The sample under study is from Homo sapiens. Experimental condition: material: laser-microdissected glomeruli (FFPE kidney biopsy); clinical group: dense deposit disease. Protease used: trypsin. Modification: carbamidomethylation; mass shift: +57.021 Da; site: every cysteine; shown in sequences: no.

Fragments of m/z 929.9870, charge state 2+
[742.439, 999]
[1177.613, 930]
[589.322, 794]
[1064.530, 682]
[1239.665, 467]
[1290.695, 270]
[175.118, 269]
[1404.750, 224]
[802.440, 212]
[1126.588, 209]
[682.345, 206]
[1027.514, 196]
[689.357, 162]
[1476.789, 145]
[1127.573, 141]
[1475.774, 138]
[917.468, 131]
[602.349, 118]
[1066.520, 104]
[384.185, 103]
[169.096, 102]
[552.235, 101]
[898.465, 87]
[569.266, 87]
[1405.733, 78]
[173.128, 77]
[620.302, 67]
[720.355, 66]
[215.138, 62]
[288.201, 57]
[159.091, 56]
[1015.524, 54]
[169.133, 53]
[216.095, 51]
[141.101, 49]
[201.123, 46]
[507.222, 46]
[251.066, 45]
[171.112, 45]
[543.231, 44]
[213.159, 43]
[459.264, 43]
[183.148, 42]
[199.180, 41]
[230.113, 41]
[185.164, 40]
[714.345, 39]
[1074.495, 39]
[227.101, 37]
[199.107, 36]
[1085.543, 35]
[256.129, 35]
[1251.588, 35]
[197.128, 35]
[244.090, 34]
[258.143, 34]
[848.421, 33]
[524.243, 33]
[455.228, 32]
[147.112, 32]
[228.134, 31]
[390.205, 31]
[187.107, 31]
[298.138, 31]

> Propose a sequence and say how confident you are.
PASQANIIFDITEGNLR (0.99)

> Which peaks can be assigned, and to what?
mz,ion
175.118,y1
288.201,y2
459.264,y4
689.357,y6
802.440,y7
917.468,y8
1064.530,y9
1177.613,y10
589.322,y10²⁺
1290.695,y11
1404.750,y12
1475.774,y13
169.096,b2
256.129,b3
384.185,b4
455.228,b5
569.266,b6
682.345,b7
552.235,b6-NH3
141.101,a2
228.134,a3
197.128,int IT-H2O
215.138,int IT
216.095,int SQ
1476.789,y13 M+1

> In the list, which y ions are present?
y1, y2, y4, y6, y7, y8, y9, y10, y11, y12 and y13.

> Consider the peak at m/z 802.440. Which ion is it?
For m/z 802.440, the assignment is y7: the last 7 residues (ITEGNLR), charge 1+.

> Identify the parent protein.
Fibulin-1 (FBLN1, P23142), residues 626 to 642.

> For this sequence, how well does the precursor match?
Referenced to the computed m/z of 929.9865, the error is +0.5 ppm.